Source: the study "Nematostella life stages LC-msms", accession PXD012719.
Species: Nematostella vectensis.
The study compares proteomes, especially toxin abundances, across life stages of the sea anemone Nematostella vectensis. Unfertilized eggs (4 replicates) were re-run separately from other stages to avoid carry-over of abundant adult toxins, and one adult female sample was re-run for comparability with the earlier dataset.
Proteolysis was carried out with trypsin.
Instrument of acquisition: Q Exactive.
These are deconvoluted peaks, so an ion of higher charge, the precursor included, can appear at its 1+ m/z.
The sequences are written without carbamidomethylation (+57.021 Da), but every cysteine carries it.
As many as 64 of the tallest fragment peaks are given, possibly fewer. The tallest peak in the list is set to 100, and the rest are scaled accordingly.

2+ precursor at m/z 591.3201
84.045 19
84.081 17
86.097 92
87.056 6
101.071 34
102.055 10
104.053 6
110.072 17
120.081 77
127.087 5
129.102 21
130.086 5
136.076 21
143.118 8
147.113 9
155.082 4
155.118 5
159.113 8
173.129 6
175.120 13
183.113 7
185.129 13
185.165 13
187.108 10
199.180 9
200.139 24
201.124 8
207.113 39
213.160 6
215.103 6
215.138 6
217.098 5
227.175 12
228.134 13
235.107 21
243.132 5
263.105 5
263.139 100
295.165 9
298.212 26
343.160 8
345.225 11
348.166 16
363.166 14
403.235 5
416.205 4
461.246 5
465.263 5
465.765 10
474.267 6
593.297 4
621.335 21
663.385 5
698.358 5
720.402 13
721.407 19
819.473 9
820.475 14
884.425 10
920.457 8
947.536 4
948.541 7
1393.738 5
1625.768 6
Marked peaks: 175.120 (y1 +R), 345.225 (y3 +GI), 474.267 (y4 +E), 621.335 (y5 +F), 720.402 (y6 +V), 819.473 (y7 +V), 947.536 (y8 +Q), 235.107 (b2 +SF), 363.166 (b3 +Q), 465.263 (y8-H2O^2+), 217.098 (b2-H2O), 207.113 (a2), 84.045 (imm E-H2O), 86.097 (imm L/I), 101.071 (imm Q), 102.055 (imm E), 120.081 (imm F)
Peptide matches:
1) SFQVVFEGIR: 0.99
Chemical formula: C55H84N14O15 | Theoretical neutral mass: 1180.6241 Da | Precursor error: +1.3 ppm | Protein: Uncharacterized protein (NEMVEDRAFT_v1g198667, A7RL30) | Protein's organism: Nematostella vectensis | Order not fixed by the main ion series: S1-F2, G8-I9